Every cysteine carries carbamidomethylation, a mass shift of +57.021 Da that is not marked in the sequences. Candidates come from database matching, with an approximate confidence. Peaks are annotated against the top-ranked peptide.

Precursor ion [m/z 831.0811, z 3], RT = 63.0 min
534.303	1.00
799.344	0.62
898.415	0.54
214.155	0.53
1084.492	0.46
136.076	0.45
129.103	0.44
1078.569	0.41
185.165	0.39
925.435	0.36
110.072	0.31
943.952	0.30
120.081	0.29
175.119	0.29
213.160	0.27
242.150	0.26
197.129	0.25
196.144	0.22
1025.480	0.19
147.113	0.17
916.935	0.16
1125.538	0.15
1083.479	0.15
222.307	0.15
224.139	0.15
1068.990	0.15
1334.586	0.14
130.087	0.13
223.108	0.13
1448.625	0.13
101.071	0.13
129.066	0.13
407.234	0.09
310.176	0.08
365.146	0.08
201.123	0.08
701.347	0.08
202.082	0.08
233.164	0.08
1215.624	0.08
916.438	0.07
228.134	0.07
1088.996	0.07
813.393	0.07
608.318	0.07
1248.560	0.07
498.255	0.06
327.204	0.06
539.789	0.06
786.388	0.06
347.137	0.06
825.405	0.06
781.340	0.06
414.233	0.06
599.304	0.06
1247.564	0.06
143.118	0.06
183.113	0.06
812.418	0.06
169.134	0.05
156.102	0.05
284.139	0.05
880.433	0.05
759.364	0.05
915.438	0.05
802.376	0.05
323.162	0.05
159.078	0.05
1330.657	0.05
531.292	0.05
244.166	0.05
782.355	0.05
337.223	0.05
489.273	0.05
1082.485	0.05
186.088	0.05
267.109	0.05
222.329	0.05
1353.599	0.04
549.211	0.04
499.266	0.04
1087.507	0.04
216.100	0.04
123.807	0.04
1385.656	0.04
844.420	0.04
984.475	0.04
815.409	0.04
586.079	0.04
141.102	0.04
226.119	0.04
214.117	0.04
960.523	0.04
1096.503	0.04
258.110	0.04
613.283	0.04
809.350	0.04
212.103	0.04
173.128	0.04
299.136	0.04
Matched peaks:
175.119 y1 +R
534.303 y4 +PVY
1078.569 y9
539.789 y9²⁺
1215.624 y10 +H
608.318 y10²⁺
1330.657 y11 +D
701.347 y12²⁺ +A
815.409 y14²⁺ +LD
915.438 y16²⁺ +AE
943.952 y17²⁺ +G
1025.480 y18²⁺ +Y
1068.990 y19²⁺ +S
1125.538 y20²⁺ +L
242.150 b2 +QI
599.304 y10-H2O²⁺
224.139 b2-H2O
337.223 b3-H2O
844.420 b8-H2O
101.071 a1
214.155 a2
825.405 precursor-NH3³⁺
129.066 internal GA
169.134 internal PV-CO
173.128 internal LS-CO
183.113 internal LS-H2O
197.129 internal PV
201.123 internal LS
258.110 internal GAE
110.072 H immonium
120.081 F immonium
136.076 Y immonium
Assignment: QILSYGAELDADHPGFKDPVYR (near certain)
Modifications: none
Matched intensity: 45%
Bond coverage: 12 of 21
From protein: Phenylalanine-4-hydroxylase (PAH, P00439)
Protein positions: 134-155
Neutral mass: 2490.221 Da

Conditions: The sample was obtained from Homo sapiens. Sample conditions: material: liver tissue; method: LC-MS/MS, Q Exactive HF. Peptides were fragmented with HCD.